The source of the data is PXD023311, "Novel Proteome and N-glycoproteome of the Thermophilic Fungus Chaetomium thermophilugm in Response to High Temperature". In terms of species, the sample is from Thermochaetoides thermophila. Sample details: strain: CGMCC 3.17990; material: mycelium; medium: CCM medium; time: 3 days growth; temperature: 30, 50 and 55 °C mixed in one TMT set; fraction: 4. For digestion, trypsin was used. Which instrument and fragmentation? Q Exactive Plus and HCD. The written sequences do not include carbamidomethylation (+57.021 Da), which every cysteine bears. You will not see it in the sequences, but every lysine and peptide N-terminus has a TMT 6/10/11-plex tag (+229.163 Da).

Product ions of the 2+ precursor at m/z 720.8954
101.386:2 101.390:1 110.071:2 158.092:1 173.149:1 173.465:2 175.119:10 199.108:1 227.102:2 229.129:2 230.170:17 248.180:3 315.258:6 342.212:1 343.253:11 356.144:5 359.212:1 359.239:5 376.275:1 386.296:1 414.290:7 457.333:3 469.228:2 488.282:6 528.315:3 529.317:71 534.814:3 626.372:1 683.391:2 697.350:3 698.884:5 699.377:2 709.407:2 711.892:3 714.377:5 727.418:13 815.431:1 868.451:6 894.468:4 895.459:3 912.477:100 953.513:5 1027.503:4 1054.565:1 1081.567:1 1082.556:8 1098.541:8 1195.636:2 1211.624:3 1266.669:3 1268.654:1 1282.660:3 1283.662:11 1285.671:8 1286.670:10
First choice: LADPTPEELAR
Confidence: confident
Lower-ranked matches: -
Elemental formula: C60[13C]4H106N15[15N]O21
Precursor error: -4.2 ppm
Intensity explained: 81%
Cleavages seen: 9 of 10
From protein: Class E vacuolar protein-sorting machinery protein HSE1 (CTHT_0042300, G0SAH4)
Taxon: Chaetomium thermophilum
Neutral mass: 1439.776 Da
Order taken from the database: P6-E7
Peak assignments: y1-NH3 at 158.092, y1 at 175.119, int. PT at 199.108, int. PE at 227.102, y2-NH3 at 229.129, tag ion at 230.170, a1 at 315.258, y3-NH3 at 342.212, b1 at 343.253, int. PEE at 356.144, y3 at 359.239, a2 at 386.296, b2 at 414.290, int. PEEL at 469.228, y4 at 488.282, b3 at 529.317, b4 at 626.372, y6-NH3 at 697.350, b5-H2O at 709.407, p-H2O^2 at 711.892, y6 at 714.377, b5 at 727.418, y7 at 815.431, y8-H2O at 894.468, y8-NH3 at 895.459, y8 at 912.477, b7 at 953.513, y9 at 1027.503, a8 at 1054.565, b8 at 1082.556, y10 at 1098.541, b9 at 1195.636, b10 at 1266.669